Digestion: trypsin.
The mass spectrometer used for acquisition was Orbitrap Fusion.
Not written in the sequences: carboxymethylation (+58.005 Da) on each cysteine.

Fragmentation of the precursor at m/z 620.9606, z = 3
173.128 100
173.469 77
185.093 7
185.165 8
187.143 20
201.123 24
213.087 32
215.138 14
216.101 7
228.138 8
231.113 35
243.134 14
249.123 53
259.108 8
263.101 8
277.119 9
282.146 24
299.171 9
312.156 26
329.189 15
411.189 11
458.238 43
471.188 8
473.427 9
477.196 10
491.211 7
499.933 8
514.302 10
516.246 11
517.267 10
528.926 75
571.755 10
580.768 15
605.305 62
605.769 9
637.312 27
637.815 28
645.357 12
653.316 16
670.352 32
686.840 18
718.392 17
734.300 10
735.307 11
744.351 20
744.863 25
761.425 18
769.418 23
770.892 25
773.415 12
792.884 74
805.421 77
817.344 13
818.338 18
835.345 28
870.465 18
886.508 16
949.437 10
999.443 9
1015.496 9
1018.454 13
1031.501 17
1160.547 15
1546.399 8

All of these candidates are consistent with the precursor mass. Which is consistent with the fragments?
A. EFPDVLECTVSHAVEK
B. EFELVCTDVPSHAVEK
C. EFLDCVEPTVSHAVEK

A, which is EFPDVLECTVSHAVEK. Matched b and y ion counts: 12 for A, 3 for B and 5 for C.

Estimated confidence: 99%
Peaks accounted for:
670.352 → y6
769.418 → y7
870.465 → y8
1031.501 → y9
516.246 → y9²⁺
1160.547 → y10
580.768 → y10²⁺
637.312 → y11²⁺
686.840 → y12²⁺
744.351 → y13²⁺
792.884 → y14²⁺
528.926 → y14³⁺
277.119 → b2
653.316 → y6-NH3
571.755 → y10-H2O²⁺
259.108 → b2-H2O
471.188 → b4-H2O
249.123 → a2
312.156 → int. PDV
637.815 → y11²⁺ iso1